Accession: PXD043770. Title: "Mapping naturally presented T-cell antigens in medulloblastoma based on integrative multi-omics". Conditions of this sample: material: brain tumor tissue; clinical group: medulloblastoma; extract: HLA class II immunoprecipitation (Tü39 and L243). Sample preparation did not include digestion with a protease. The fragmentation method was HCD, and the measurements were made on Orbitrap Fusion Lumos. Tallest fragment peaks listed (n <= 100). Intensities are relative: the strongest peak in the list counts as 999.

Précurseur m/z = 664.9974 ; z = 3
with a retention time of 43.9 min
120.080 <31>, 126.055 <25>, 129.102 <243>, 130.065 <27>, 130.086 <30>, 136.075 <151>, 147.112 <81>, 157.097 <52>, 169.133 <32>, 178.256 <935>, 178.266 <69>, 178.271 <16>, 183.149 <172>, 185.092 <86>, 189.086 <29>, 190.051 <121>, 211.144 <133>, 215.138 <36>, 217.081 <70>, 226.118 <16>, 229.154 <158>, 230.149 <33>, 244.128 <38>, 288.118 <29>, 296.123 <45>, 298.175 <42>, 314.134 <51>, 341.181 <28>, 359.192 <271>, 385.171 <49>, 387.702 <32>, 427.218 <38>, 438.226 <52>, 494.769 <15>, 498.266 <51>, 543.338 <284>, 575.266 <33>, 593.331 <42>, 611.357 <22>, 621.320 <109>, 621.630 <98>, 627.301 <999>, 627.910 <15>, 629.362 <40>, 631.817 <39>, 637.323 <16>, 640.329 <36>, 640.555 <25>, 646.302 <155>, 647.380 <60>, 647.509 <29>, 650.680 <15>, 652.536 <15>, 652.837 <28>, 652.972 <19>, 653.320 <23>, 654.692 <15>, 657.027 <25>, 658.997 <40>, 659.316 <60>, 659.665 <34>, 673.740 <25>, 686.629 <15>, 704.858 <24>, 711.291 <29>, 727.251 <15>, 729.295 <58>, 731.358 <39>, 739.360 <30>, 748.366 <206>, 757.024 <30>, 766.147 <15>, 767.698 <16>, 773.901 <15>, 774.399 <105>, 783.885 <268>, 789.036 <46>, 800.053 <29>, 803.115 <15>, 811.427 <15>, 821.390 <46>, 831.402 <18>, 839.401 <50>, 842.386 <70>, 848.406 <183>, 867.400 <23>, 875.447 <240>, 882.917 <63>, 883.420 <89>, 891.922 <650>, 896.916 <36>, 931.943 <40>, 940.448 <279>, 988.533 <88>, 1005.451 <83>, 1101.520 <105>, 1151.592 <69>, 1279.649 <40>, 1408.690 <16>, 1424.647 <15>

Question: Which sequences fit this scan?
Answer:
1. LPSEASEQYLTKASEPDK (prob. 0.99)

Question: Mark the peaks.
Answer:
129.10  y1-H2O
130.09  y1-NH3
136.08  immonium Y
147.11  y1
157.10  internal-PS-CO
183.15  a2
185.09  internal-PS
189.09  internal-SE-CO
211.14  b2
215.14  internal-LT
217.08  internal-SE
230.15  internal-TK
244.13  y2-H2O
288.12  internal-SEA
296.12  internal-PSE-H2O
298.18  b3
314.13  internal-PSE
341.18  y3-H2O
359.19  y3
385.17  internal-PSEA
387.70  y7^2
427.22  b4
438.23  y8^2
494.77  y9^2
575.27  y5
627.30  y17^3
631.82  y11-NH3^2
640.33  y11^2
646.30  y6
659.00  precursor-H2O^3
659.32  precursor-NH3^3
739.36  y13-H2O^2
748.37  y13^2
774.40  y7
783.89  y14^2
839.40  y15-H2O^2
842.39  b8
848.41  y15^2
875.45  y8
882.92  y16-H2O^2
883.42  y16-H2O^2 13C
891.92  y16^2
931.94  y17-NH3^2
940.45  y17^2
988.53  y9
1005.45  b9
1151.59  y10
1279.65  y11
1408.69  y12